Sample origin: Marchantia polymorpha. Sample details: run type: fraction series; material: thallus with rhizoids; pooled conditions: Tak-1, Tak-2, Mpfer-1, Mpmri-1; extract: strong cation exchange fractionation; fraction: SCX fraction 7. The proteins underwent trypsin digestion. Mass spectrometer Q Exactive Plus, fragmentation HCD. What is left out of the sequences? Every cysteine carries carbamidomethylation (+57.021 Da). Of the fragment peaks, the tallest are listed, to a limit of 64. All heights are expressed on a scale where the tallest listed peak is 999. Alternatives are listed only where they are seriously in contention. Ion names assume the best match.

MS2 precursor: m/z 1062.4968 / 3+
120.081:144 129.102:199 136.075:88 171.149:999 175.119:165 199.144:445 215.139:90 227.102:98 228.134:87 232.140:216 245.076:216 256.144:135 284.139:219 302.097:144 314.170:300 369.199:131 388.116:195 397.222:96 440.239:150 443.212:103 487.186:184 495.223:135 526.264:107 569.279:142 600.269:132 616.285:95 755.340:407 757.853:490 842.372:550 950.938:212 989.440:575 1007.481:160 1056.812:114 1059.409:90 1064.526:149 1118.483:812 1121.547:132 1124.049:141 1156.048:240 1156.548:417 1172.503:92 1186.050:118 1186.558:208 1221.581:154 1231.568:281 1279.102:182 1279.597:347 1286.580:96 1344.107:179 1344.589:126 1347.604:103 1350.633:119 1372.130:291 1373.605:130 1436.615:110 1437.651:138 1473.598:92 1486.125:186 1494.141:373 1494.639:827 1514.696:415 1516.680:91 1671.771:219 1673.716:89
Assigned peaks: 175.12: y1 +R, 232.14: y2 +G, 369.20: y3 +H, 440.24: y4 +A, 569.28: y5 +E, 755.34: y7 +GE, 842.37: y8 +S, 989.44: y9 +F, 495.22: y9 2+, 1118.48: y10 +E, 1231.57: y11 +I, 616.29: y11 2+, 1514.70: y13 +PW, 757.85: y13 2+, 950.94: y16 2+ +KEE, 1007.48: y17 2+ +L, 1121.55: y19 2+ +DL, 1186.05: y20 2+ +E, 1221.58: y21 2+ +A, 1279.10: y22 2+ +D, 1372.13: y24 2+ +GE, 1494.14: y26 2+ +DE, 199.14: b2 +VV, 314.17: b3 +D, 443.21: b4 +E, 1059.41: b10, 1172.50: b11 +L, 1671.77: b15, 1373.61: b24 2+, 171.15: a2, 1056.81: p-NH3 3+, 227.10: internal-EP, 245.08: internal-DE, 256.14: internal-PW-CO, 284.14: internal-PW, 302.10: internal-DEG, 397.22: internal-PWI, 526.26: internal-EPWI, 120.08: imm. F, 1186.56: y20 2+ M+1, 1279.60: y22 2+ M+1, 1494.64: y26 2+ M+1
Peptide: VVDEGEDAEDLLKEEPWIEFSGEEAHGR
Certainty: fairly high, 90%
Runners-up: none
Mods: none
Molecular formula: C138H205N35O52
Theoretical neutral mass: 3184.4473 Da
Matched intensity: 78%
Bonds covered: 21 of 27
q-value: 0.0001
Neutral mass: 3184.469 Da